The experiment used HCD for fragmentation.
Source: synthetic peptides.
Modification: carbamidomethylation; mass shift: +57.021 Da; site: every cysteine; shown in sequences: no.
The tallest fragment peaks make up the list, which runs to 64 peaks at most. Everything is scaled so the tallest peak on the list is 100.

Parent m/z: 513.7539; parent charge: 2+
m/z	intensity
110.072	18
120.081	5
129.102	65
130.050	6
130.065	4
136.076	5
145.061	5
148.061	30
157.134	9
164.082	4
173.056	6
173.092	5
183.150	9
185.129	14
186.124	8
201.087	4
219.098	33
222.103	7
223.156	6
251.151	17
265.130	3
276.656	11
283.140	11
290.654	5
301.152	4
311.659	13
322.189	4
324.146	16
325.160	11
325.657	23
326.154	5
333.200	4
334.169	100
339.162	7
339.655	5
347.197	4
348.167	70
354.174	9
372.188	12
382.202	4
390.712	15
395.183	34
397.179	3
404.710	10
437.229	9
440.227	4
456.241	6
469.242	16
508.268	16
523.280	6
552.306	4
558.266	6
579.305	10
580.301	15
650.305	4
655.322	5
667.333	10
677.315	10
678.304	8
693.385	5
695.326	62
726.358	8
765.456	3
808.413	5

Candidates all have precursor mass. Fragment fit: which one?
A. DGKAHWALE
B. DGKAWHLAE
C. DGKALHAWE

DGKAWHLAE (B).

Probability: 99%
Peak labels: b6++ 348.17; b6 695.33; internal AWH 395.18; y2 219.10; y1 148.06; Imm-H 110.07; internal HL 251.15; y4 469.24; internal AWHL 508.27; internal WH 324.15; internal LA 185.13; b4 372.19; b3-H2O 283.14; b7++ 404.71; b6-H2O 677.32; a6 667.33; internal LA-CO 157.13; b4-H2O 354.17; internal WHL 437.23; y6 726.36; internal GK 186.12; b6-NH3 678.30; b6-H2O++ 339.16; internal KAWH 523.28; internal HL-CO 223.16; b2 173.06; b5 558.27; y1-H2O 130.05; y8++ 456.24; b6-NH3++ 339.66; a2 145.06; y5 655.32; b7 808.41; b8++ 440.23; b3 301.15; y2-H2O 201.09; internal HLA 322.19